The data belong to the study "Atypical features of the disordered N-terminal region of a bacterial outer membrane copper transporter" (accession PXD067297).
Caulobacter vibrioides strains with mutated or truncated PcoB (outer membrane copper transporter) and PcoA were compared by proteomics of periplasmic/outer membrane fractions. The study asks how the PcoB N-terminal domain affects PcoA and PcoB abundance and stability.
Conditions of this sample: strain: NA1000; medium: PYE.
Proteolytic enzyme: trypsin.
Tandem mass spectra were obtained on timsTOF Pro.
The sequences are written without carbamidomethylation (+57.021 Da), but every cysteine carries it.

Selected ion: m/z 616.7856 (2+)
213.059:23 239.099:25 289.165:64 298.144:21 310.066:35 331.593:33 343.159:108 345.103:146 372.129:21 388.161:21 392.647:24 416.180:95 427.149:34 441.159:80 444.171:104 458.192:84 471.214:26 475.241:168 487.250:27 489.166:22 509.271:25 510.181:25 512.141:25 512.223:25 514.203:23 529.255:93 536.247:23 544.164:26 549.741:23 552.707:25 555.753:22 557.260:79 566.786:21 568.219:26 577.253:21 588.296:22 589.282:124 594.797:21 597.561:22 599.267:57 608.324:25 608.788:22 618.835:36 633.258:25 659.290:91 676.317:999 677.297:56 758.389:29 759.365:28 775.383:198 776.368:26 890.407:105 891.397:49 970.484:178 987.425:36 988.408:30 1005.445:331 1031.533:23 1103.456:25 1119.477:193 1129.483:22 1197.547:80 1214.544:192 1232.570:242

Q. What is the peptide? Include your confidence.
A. LNDDVSNWGGR
Confidence: 99%

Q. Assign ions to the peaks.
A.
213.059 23 ?
239.099 25 ?
289.165 64 y3
298.144 21 ?
310.066 35 ?
331.593 33 ?
343.159 108 b3
345.103 146 internal NDD
372.129 21 ?
388.161 21 internal SNW
392.647 24 ?
416.180 95 internal DVSN
427.149 34 ?
441.159 80 b4-NH3
444.171 104 internal NDDV
458.192 84 b4
471.214 26 ?
475.241 168 y4
487.250 27 ?
489.166 22 ?
509.271 25 ?
510.181 25 ?
512.141 25 ?
512.223 25 ?
514.203 23 ?
529.255 93 ?
536.247 23 ?
544.164 26 ?
549.741 23 ?
552.707 25 ?
555.753 22 ?
557.260 79 b5
566.786 21 ?
568.219 26 ?
577.253 21 ?
588.296 22 ?
589.282 124 y5
594.797 21 ?
597.561 22 ?
599.267 57 ?
608.324 25 ?
608.788 22 ?
618.835 36 ?
633.258 25 ?
659.290 91 y6-NH3
676.317 999 y6
677.297 56 ?
758.389 29 ?
759.365 28 ?
775.383 198 y7
776.368 26 ?
890.407 105 y8
891.397 49 ?
970.484 178 ?
987.425 36 y9-H2O
988.408 30 y9-NH3
1005.445 331 y9
1031.533 23 ?
1103.456 25 ?
1119.477 193 y10
1129.483 22 ?
1197.547 80 ?
1214.544 192 ?
1232.570 242 parent